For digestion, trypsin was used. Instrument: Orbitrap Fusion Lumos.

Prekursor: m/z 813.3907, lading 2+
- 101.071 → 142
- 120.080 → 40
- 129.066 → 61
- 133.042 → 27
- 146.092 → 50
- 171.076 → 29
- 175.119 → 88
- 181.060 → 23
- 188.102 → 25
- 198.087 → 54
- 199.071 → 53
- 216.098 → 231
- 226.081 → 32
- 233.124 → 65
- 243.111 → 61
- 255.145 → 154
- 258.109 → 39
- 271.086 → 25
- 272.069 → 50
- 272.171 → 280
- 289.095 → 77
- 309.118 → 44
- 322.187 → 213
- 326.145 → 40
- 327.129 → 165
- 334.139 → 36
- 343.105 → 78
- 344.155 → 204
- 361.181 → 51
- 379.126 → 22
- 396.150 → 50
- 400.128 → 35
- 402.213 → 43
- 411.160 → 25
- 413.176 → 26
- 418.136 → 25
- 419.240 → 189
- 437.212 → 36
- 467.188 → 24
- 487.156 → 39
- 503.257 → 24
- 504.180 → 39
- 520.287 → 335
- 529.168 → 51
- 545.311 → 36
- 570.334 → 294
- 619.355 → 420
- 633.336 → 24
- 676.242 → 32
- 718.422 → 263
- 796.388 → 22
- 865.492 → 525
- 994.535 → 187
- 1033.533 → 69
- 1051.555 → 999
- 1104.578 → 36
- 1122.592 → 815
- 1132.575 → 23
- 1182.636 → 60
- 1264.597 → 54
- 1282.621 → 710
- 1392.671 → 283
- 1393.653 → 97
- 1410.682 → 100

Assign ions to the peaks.
175.119 [y1], 272.171 [y2], 419.240 [y3], 520.287 [y4], 619.355 [y5], 718.422 [y6], 865.492 [y7], 994.535 [y8], 1051.555 [y9], 1122.592 [y10], 1282.621 [y11], 1410.682 [y12], 216.098 [b2], 344.155 [b3], 255.145 [y2-NH3], 402.213 [y3-NH3], 503.257 [y4-NH3], 1104.578 [y10-H2O], 1392.671 [y12-H2O], 1393.653 [y12-NH3], 198.087 [b2-H2O], 199.071 [b2-NH3], 326.145 [b3-H2O], 327.129 [b3-NH3], 487.156 [b4-NH3], 188.102 [a2], 129.066 [internal-AG], 258.109 [internal-AGE], 289.095 [internal-QC[Carbamidomethyl]], 334.139 [internal-GEF], 418.136 [internal-C[Carbamidomethyl]AGE], 101.071 [immonium Q], 120.080 [immonium F], 133.042 [immonium C(cam)]

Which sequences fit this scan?
TNQC[Carbamidomethyl]AGEFVVTFPR
Confidence in the match: confident

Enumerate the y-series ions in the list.
y1, y2, y3, y4, y5, y6, y7, y8, y9, y10, y11 and y12.

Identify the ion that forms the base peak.
The peak at m/z 1051.555 belongs to y9, i.e. the last 9 residues (GEFVVTFPR), charge 1+.

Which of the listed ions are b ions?
b2 and b3.